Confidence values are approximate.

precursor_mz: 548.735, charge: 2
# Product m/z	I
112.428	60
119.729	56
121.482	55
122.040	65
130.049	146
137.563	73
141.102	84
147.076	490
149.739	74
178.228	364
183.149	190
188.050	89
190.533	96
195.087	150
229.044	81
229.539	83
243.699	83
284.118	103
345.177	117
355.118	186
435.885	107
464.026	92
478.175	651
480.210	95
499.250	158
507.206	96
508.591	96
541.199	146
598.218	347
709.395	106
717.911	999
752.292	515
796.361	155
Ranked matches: {"GHC(+57.02)WGPGPTQ": "99%"}
Mods: carbamidomethylation on C3
Calculated monoisotopic mass: 1095.4556 Da
Bonds covered: 6 of 9
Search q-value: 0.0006
Taxon: Homo sapiens
Neutral mass: 1095.455 Da
Cleavage: one end was not made by the enzyme
Peaks accounted for: b7 (752.292), y1 (147.076), b5 (598.218), b3 (355.118), y5 (499.250), b2 (195.087), b4 (541.199), y1-NH3 (130.049), y3 (345.177)

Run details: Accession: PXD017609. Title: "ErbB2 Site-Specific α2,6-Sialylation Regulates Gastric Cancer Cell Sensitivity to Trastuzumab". In terms of species, the sample is from Homo sapiens. Recorded for this sample: material: ErbB2 immunoprecipitate, gel band. Proteolysis was carried out with trypsin. The measurements used Orbitrap Fusion as the mass spectrometer and HCD for fragmentation.